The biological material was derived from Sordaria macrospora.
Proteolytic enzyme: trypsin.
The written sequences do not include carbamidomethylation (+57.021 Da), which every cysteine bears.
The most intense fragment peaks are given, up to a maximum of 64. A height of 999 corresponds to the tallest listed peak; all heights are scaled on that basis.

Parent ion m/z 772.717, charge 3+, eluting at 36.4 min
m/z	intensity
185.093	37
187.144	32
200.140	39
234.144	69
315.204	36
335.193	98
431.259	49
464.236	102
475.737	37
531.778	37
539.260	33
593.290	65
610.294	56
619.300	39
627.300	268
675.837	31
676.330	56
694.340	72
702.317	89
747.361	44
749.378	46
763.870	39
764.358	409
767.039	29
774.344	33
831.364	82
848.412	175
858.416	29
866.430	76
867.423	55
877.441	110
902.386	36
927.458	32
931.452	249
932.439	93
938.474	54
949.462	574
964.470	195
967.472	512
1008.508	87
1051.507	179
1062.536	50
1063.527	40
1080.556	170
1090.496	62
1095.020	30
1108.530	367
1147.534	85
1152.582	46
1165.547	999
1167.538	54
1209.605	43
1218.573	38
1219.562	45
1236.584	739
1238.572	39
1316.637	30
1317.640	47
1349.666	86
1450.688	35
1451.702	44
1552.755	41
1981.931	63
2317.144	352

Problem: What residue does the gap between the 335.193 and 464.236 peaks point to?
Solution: They sit 129.043 apart, and that matches glutamate (E) (residue mass 129.043).

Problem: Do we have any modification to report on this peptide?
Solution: No, there is none to report.

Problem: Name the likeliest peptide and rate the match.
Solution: KSTFETATTLAGGSSLHYETSK (confidence 99%)

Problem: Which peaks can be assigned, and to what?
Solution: 234.144 y(2), 335.193 y(3), 464.236 y(4), 531.778 b(10)-H2O 2+, 593.290 b(5), 627.300 y(5), 676.330 b(6)-H2O, 694.340 b(6), 747.361 b(7)-H2O, 764.358 y(6), 767.039 p-NH3 3+, 848.412 b(8)-H2O, 866.430 b(8), 877.441 y(7), 949.462 b(9)-H2O, 964.470 y(8), 967.472 b(9), 1051.507 y(9), 1062.536 b(10)-H2O, 1063.527 b(10)-NH3, 1080.556 b(10), 1108.530 y(10), 1147.534 y(11)-H2O, 1165.547 y(11), 1218.573 y(12)-H2O, 1219.562 y(12)-NH3, 1236.584 y(12), 1349.666 y(13), 1981.931 b(19)

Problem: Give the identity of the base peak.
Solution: m/z 1165.547: y(11), the last 11 residues (GGSSLHYETSK), charge 1+.